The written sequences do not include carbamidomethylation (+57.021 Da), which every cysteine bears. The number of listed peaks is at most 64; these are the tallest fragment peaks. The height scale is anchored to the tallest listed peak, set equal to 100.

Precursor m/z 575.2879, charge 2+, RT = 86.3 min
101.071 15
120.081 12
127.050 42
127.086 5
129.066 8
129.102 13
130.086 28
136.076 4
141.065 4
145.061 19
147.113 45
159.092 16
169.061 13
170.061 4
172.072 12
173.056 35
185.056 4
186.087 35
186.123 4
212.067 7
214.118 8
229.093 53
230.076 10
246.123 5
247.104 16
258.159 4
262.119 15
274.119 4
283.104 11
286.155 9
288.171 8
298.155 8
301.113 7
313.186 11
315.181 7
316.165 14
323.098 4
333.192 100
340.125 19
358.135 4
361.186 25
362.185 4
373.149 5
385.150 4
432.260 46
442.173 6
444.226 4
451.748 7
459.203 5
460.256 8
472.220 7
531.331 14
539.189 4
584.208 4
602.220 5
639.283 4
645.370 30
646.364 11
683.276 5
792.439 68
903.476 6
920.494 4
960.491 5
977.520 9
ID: GDGQFNVVWK
How sure: confident
Modifications: none; Molecular formula: C53H76N14O15; Monoisotopic mass: 1148.5615 Da; Bond coverage: 8 of 9; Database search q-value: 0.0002; Observed mass: 1148.561 Da; Order not fixed by the main ion series: G1-D2
Annotation:
333.192,y2
792.439,y6
432.260,y3
147.113,y1
186.087,GQ internal
173.056,b2
645.370,y5
130.086,y1-NH3
361.186,FNV internal
340.125,b4-H2O
145.061,a2
159.092,imm. W
101.071,imm. Q
262.119,FN internal
316.165,y2-NH3
531.331,y4
129.102,y1-H2O
120.081,imm. F
313.186,NVV internal
230.076,b3
286.155,VW internal
977.520,y8
460.256,FNVV internal
214.118,NV internal
315.181,y2-H2O
301.113,DGQ internal
212.067,b3-H2O
903.476,y7-NH3
602.220,b6-NH3
960.491,y8-NH3
186.123,NV-CO internal
358.135,b4
920.494,y7
258.159,VW-CO internal

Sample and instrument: The protease here was trypsin. Instrument and fragmentation method: Q Exactive HF, HCD.